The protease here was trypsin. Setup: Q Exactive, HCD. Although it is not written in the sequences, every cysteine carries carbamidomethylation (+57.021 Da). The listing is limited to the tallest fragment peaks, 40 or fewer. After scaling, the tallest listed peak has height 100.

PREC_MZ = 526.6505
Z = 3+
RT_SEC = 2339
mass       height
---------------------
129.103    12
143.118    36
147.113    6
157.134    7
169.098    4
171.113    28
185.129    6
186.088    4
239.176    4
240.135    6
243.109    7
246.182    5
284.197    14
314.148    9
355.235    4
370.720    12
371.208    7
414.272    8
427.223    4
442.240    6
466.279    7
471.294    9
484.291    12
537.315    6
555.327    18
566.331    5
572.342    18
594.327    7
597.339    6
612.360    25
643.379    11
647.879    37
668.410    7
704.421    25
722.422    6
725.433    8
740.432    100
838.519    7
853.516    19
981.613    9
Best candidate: AVIAGGQKLPATGPAVK (99%)
Modifications: none | Chemical formula: C71H124N20O20 | Calculated mass: 1576.9301 Da | Mass error: -0.3 ppm | Bonds covered: 12 of 16 | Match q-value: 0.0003
Ion assignments: 147.113: y1+; 246.182: y2+; 414.272: y4+; 471.294: y5+; 572.342: y6+; 643.379: y7+; 740.432: y8+; 370.720: y8++; 853.516: y9+; 981.613: y10+; 612.360: y13++; 647.879: y14++; 704.421: y15++; 171.113: b2+; 284.197: b3+; 355.235: b4+; 597.339: b7+; 725.433: b8+; 838.519: b9+; 129.103: y1-H2O+; 722.422: y8-H2O+; 143.118: a2+; 157.134: internal IA-CO; 169.098: internal PA; 185.129: internal IA; 186.088: internal GQ; 243.109: internal GGQ; 314.148: internal AGGQ